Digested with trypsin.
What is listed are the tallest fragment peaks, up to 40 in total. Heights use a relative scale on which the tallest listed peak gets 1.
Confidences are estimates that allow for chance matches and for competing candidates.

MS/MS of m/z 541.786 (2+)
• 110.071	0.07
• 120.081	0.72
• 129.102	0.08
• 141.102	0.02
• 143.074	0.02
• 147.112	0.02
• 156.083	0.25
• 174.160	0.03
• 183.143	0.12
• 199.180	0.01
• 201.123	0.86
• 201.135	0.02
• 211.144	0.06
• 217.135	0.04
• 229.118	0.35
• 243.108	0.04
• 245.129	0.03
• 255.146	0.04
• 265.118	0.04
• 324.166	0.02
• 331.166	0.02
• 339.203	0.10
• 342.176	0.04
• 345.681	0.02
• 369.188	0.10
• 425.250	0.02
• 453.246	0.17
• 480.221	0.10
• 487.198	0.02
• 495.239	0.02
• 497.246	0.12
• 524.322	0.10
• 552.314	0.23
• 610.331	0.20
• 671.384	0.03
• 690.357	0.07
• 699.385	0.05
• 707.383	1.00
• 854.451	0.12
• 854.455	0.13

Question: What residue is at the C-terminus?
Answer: Histidine, i.e. H.

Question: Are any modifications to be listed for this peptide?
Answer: No, none.

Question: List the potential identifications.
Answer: DIFPLQNVH
How sure: near certain

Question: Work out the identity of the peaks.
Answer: 110.071 = immonium H | 120.081 = immonium F | 201.123 = a2 | 211.144 = int PL | 217.135 = int FP-28 | 229.118 = b2 | 243.108 = int QN | 245.129 = int FP | 255.146 = y2 | 339.203 = int PLQ | 342.176 = int QNV | 345.681 = y6-17^2 | 369.188 = y3 | 453.246 = int PLQN | 480.221 = y4-17 | 497.246 = y4 | 552.314 = int PLQNV | 610.331 = y5 | 690.357 = y6-17 | 707.383 = y6 | 854.451 = y7

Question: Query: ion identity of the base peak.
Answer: The annotation at m/z 707.383 is y6, which stands for the last 6 residues (PLQNVH), charge 1+.

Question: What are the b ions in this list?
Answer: b2.

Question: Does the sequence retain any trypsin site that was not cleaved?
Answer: None.